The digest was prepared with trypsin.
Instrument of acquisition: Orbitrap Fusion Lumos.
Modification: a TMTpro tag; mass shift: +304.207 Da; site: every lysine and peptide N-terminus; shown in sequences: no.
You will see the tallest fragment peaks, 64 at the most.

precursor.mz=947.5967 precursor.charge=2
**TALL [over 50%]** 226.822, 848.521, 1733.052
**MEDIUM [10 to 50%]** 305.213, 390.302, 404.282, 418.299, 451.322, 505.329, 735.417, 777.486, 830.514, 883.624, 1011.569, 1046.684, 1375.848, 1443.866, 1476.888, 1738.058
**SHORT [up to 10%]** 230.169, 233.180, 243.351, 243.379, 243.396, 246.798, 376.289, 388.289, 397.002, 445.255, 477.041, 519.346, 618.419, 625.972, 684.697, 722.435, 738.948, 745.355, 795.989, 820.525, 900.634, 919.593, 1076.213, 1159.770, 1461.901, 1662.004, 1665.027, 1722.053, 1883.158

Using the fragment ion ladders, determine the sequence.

The precursor ion at m/z 947.5967 carries charge 2+, so its neutral mass is 1893.179 Da.

y ions in order from the C-terminus, measured from water plus a proton (19.018):
y1 451.322: +432.304 = K(+304.21)
y2 883.624: +432.302 = K(+304.21)
y3 1046.684: +163.060 = Y
y4 1159.770: +113.086 = L/I
y6 1375.848: +216.078 = tentatively C + L/I, or D + T, or E + S, order unknown
y7 1476.888: +101.040 = T
Last y -> MH+ (whole peptide): 417.30 = L/I with the terminal +304.21

The b-ion series, read from the N-terminus, with a start of 1.007 (one proton):
b1 418.299: +417.292 = L/I with the terminal +304.21
b2 519.346: +101.047 = T
b4 735.417: +216.071 = tentatively D + T, or E + S, order unknown
b6 1011.569: +276.152 = tentatively L/I + Y, order unknown
b7 1443.866: +432.297 = K(+304.21)
From: last b ion; to: whole peptide (MH+ - H2O); difference: 432.31 = K(+304.21)

Combined: LT[216.071]LYKK. These steps give only the mass of each gap. Any L could be I.

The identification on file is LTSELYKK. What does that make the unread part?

Gap 216.071 -> SE (216.075)
Calculated mass 1893.176 Da; observed 1893.179 Da.

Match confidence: 99%
Assigned peaks:
intact tag 305.21
a1 390.30
b1 418.30
y1 451.32
b2 519.35
b7(2+) 722.44
b4 735.42
y7(2+) 738.95
y2 883.62
b6 1011.57
y3 1046.68
y4 1159.77
y6 1375.85
b7 1443.87
y7 1476.89